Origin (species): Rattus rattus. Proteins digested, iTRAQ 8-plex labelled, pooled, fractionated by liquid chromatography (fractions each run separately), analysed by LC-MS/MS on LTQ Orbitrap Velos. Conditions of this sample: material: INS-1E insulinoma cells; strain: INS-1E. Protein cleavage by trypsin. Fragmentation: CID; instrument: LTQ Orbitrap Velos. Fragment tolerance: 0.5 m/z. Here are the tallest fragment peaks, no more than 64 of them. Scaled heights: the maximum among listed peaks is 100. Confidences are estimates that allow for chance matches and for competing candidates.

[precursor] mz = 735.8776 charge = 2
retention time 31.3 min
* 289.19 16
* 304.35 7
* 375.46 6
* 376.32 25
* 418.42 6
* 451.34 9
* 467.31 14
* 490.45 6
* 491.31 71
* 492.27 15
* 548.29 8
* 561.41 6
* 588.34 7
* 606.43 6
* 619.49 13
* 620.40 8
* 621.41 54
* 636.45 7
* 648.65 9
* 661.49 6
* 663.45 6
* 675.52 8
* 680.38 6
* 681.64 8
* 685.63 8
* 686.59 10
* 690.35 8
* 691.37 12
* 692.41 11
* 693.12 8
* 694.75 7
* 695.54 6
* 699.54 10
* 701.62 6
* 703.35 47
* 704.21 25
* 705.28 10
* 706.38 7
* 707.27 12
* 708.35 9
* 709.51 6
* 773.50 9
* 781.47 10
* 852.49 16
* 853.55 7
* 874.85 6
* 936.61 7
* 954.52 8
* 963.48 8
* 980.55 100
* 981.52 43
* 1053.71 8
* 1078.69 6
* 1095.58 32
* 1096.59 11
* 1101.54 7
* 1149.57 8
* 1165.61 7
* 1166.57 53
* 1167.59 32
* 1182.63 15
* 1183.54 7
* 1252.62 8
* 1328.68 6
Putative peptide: [iTRAQ8plex]-ADGAATYVENR (99%)
Modifications: an iTRAQ 8-plex tag on the N-terminus
Formula: C55[13C]7H99N18[15N]O22
Precursor mass error: -0.7 ppm
Explained intensity: 48%
Residues whose order the peaks leave open: G3-A4, N10-R11
Marked peaks: {"980.55": "y9", "491.31": "b2", "981.52": "y9+i", "1095.58": "y10", "376.32": "b1", "289.19": "y2", "852.49": "y7", "1182.63": "b9", "492.27": "b2+i", "619.49": "b4", "1096.59": "y10+i", "781.47": "y6", "773.50": "b6-H2O", "548.29": "b3 or y10²⁺", "963.48": "y9-NH3", "1053.71": "b8", "954.52": "b7", "690.35": "b5", "1165.61": "b9-NH3", "936.61": "b7-H2O", "1183.54": "b9+i", "853.55": "y7+i", "680.38": "y5", "663.45": "y5-NH3"}